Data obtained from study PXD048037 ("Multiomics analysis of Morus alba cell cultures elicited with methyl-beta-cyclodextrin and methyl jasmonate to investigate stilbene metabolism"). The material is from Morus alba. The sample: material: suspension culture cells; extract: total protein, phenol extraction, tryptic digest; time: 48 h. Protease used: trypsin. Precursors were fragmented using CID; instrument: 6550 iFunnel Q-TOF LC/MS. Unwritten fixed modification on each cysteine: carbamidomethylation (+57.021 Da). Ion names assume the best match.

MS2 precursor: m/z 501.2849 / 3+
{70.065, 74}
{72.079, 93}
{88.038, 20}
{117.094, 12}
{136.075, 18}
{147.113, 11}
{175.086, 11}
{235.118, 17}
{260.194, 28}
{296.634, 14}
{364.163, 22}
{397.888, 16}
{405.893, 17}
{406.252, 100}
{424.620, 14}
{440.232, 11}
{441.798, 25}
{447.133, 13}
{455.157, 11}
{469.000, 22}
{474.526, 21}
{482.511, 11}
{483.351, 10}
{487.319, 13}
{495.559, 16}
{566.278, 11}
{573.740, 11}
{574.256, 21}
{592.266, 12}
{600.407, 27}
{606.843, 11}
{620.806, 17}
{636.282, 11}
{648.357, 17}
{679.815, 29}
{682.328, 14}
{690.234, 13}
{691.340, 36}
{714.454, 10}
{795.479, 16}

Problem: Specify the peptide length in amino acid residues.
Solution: 13 residues in total.

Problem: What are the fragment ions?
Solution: 147.113 (y1 +K), 260.194 (y2 +I), 487.319 (y4 +QV), 600.407 (y5 +L), 714.454 (y6 +N), 406.252 (y7^2+ +P), 235.118 (b2 +HP), 364.163 (b3 +E), 592.266 (b5 +ID), 296.634 (b5^2+), 691.340 (b6 +V), 574.256 (b5-H2O), 70.065 (immonium P), 72.079 (immonium V), 88.038 (immonium D)

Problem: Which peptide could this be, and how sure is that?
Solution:
* HPEIDVPNLQVIK, confident, 99%